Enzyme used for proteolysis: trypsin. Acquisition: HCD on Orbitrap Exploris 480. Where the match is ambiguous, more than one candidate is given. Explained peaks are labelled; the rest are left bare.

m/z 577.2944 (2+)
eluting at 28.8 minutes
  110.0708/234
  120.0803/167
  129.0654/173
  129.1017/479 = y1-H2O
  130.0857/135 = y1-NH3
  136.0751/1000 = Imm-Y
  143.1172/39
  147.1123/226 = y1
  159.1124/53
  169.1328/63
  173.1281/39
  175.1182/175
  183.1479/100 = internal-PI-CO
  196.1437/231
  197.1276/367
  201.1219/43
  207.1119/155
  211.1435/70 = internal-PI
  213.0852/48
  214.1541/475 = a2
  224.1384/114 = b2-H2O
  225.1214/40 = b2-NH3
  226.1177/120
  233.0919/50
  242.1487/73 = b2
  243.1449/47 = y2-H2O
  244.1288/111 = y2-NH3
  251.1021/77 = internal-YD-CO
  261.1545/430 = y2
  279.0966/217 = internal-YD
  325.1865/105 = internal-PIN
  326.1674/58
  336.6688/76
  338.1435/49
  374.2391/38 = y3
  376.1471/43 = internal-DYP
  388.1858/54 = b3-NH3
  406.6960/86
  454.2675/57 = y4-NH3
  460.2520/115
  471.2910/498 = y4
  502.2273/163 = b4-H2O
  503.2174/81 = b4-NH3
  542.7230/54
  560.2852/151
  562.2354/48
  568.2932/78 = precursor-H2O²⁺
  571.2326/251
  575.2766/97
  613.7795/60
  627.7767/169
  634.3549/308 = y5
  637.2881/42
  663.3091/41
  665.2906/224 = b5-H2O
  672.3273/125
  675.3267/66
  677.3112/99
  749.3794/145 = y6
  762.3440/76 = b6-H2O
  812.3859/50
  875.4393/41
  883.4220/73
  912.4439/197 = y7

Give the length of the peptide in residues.
9 residues.

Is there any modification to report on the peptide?
No modification to report.

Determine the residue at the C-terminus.
K, lysine.

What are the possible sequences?
1) QIYDYPINK [99%]

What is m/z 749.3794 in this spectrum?
At m/z 749.3794: y6, corresponding to the last 6 residues (DYPINK), charge 1+.

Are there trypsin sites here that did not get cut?
Count: 0.

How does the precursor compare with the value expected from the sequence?
The calculated m/z is 577.2980, so the error is -6.3 ppm.

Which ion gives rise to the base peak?
m/z 136.0751 represents Imm-Y, namely the immonium ion of tyrosine.